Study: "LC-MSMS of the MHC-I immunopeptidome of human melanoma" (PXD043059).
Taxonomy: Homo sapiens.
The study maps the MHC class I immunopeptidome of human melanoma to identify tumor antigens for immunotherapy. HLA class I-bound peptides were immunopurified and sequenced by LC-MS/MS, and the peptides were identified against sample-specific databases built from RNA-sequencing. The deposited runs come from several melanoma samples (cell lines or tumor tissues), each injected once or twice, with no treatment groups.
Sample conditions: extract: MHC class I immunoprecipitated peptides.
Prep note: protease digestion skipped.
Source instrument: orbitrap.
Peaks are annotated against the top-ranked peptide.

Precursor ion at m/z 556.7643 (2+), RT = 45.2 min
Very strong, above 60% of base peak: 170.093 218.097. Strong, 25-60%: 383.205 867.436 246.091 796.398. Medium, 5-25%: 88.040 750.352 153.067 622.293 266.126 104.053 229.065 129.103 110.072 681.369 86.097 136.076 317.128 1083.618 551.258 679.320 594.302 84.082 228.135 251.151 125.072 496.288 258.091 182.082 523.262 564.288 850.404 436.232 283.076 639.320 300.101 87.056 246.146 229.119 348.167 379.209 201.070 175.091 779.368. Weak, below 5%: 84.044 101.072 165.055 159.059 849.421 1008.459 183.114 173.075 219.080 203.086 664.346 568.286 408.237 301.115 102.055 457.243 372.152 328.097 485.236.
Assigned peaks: 84.044: imm. Q-NH3, 86.097: imm. L/I, 87.056: a1, 88.040: imm. D, 101.072: imm. Q, 104.053: imm. M, 110.072: imm. H, 175.091: internal-MA-CO, 203.086: internal-MA, 218.097: a2, 228.135: y2-H2O, 229.065: b2-NH3, 229.119: y2-NH3, 246.091: b2, 246.146: y2, 251.151: internal-LH, 266.126: internal-HQ, 300.101: b3-NH3, 301.115: internal-DGQ, 317.128: b3, 372.152: internal-ADGQ, 379.209: internal-QLH, 383.205: y3, 436.232: internal-GQLH, 496.288: y4, 664.346: y6-NH3, 681.369: y6, 779.368: y7-NH3, 796.398: y7, 849.421: y8-H2O, 850.404: y8-NH3, 867.436: y8
Peptide call: NMADGQLHQV
Probability correct: 0.99
Not ruled out: nothing close
Precursor error: +5.4 ppm; Bond coverage: 6 of 9; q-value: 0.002; Residues whose order the peaks leave open: N1-M2, G5-Q6, Q9-V10